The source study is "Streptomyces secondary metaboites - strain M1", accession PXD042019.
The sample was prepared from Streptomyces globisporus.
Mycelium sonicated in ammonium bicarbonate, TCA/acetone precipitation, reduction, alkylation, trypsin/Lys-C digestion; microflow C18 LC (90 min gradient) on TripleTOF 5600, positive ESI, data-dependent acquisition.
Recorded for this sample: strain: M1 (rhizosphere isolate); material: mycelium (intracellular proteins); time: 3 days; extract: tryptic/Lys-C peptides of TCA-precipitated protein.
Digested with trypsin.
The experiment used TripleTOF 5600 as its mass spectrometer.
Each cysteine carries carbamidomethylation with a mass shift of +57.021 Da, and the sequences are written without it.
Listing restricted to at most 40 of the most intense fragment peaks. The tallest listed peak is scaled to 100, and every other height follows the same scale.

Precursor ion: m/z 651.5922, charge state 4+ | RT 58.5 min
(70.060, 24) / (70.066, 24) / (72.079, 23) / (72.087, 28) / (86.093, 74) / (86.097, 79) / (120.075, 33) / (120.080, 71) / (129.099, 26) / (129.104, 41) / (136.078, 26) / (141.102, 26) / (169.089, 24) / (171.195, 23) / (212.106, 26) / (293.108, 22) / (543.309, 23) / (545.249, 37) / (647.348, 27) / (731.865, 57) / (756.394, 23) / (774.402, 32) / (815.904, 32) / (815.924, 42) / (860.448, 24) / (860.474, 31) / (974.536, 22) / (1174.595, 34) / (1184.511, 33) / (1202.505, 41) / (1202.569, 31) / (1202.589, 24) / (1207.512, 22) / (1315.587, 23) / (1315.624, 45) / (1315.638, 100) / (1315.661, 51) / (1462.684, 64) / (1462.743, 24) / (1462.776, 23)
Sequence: LYEMHRDGSLLFPAINVNDAVTK 90%
Elemental formula: C116H183N31O35S | Monoisotopic mass: 2602.3214 Da | Error: +7.0 ppm | Backbone bonds with an ion: 7 of 22 | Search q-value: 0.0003 | Source protein: Adenosylhomocysteinase (ahcY, A0ABM9H7V4) | Position in protein: 216-238 | Precursor neutral mass: 2602.340 Da
Identified fragments: 647.35 -> y6+ | 860.45 -> y8+ | 545.25 -> b9++ | 1202.57 -> b10+ | 1315.64 -> b11+ | 1462.74 -> b12+ | 731.87 -> b12++ | 815.90 -> b14++ | 129.10 -> y1-H2O+ | 70.07 -> P immonium | 72.08 -> V immonium | 86.10 -> L/I immonium | 120.08 -> F immonium | 136.08 -> Y immonium